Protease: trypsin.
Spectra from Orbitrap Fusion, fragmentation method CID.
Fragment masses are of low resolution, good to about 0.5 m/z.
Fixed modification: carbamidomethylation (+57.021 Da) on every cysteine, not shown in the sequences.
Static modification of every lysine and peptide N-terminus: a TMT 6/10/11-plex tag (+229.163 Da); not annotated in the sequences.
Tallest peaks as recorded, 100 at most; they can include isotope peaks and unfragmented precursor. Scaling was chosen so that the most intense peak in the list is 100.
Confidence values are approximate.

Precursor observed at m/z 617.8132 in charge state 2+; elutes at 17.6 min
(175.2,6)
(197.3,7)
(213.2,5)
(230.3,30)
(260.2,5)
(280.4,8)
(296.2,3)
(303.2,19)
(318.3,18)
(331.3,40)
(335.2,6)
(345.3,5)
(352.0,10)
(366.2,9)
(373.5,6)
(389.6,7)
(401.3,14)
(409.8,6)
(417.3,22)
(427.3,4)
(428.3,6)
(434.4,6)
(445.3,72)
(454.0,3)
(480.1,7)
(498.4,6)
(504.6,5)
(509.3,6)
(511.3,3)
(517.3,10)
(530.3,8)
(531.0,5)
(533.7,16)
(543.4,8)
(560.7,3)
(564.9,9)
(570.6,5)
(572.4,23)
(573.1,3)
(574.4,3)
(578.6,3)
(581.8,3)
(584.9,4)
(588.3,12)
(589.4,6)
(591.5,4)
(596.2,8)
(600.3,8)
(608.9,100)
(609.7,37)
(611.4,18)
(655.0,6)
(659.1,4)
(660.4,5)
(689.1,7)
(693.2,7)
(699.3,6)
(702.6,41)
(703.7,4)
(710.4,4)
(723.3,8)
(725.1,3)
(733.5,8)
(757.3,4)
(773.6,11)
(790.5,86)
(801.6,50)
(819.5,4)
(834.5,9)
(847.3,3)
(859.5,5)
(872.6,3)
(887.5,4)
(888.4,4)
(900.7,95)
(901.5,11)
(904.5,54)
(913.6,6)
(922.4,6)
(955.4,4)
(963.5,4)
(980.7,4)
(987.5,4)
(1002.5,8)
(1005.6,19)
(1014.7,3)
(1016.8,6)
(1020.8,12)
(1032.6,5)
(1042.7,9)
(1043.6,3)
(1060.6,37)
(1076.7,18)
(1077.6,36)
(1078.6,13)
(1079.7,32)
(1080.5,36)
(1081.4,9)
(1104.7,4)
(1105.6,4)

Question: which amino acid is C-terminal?
R = arginine.

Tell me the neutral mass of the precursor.
In daltons, 1233.612, from (m/z − 1.00728) × 2.

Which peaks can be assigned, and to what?
175.2 y1 +R, 335.2 y2 +C, 434.4 y3 +V, 790.5 y6 +PCV, 904.5 y7 +N, 331.3 b1 +T, 445.3 b2 +N, 702.6 b4 +PC, 801.6 b5 +V, 900.7 b6 +V, 1060.6 b7 +C, 318.3 y2-NH3, 887.5 y7-NH3, 427.3 b2-H2O, 428.3 b2-NH3, 1042.7 b7-H2O, 303.2 a1, 417.3 a2 or y3-NH3, 773.6 a5 or y6-NH3, 608.9 p-H2O(2+), 703.7 b4 iso1

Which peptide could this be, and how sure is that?
TNPCVVCR 0.99